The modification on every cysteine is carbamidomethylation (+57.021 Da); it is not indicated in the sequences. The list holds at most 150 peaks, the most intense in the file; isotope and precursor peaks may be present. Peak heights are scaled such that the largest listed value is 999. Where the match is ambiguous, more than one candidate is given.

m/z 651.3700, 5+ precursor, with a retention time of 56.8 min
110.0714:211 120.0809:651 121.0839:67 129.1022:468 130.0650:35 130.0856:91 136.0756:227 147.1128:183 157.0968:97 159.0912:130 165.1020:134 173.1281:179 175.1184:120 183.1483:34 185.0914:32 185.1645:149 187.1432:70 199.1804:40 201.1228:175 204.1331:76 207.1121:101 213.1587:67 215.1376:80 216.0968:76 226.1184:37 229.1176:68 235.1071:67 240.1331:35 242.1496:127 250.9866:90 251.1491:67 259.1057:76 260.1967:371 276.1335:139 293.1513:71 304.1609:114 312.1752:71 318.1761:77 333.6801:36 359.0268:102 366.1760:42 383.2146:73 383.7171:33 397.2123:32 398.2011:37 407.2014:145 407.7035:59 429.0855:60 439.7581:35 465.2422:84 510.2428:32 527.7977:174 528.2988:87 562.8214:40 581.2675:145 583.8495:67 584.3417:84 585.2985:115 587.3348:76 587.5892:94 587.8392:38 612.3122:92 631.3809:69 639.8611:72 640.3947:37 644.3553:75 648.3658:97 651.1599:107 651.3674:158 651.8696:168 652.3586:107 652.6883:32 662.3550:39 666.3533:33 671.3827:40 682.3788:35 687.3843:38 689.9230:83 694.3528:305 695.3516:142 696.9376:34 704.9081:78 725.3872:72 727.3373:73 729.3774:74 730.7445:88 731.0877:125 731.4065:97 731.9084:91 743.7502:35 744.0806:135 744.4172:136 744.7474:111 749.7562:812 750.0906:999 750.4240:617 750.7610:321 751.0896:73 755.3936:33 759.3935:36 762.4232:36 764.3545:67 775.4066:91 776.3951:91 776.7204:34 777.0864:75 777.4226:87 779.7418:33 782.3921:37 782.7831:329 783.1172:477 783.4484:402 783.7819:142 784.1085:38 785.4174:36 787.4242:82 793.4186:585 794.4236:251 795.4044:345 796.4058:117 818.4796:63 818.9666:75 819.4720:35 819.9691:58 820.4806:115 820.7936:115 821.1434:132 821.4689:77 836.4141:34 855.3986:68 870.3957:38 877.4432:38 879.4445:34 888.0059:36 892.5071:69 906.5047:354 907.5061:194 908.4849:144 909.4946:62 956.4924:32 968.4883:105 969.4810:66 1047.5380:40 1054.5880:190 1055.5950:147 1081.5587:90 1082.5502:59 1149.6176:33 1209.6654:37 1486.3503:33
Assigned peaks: y(1) 147.1128 | y(2) 204.1331 | y(3) 318.1761 | y(4) 465.2422 | y(5) 612.3122 | y(6) 727.3373 | y(7) 855.3986 | y(8) 968.4883 | y(9) 1081.5587 | y(10) 1209.6654 | y(19)^3+ 730.7445 | y(20)^3+ 749.7562 | y(21)^3+ 782.7831 | y(22)^3+ 820.4806 | b(2) 216.0968 | b(5) 581.2675 | b(6) 694.3528 | b(7) 793.4186 | b(7)^2+ 397.2123 | b(8) 906.5047 | y(1)-H2O 129.1022 | y(1)-NH3 130.0856 | b(7)-H2O 775.4066 | b(7)-NH3 776.3951 | b(17)-H2O^2+ 892.5071 | a(6) 666.3533 | int VG 157.0968 | int IV-CO 185.1645 | int DI-CO 201.1228 | int IV 213.1587 | int DI 229.1176 | int QI 242.1496 | int IH 251.1491 | int IHD 366.1760 | imm(H) 110.0714 | imm(F) 120.0809 | imm(F) M+1 121.0839 | b(6) M+1 695.3516 | y(20)^3+ M+1 750.0906 | y(20)^3+ M+2 750.4240 | y(20)^3+ M+3 750.7610 | y(21)^3+ M+1 783.1172 | y(21)^3+ M+2 783.4484 | y(21)^3+ M+3 783.7819 | b(7) M+1 794.4236 | b(8) M+1 907.5061
Proposed sequence: SQIHDIVLVGGSTRIPKIQKLLQDFFNGK at M+1 0.85; or SQIHDIVLVGGSTRIPKIQ(+0.98)KLLQDFFNGK 0.05
Either deamidation, or the instrument picked a heavier isotope.
Mods: none
Intensity explained: 54%
Cleavages seen: 17 of 28
From protein: Heat shock cognate 71 kDa protein (HSPA8, P11142)
Protein positions: 329-357
Protein's organism: Homo sapiens

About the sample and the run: Derived from Homo sapiens. Protease: trypsin. The technique used to fragment the peptides was HCD.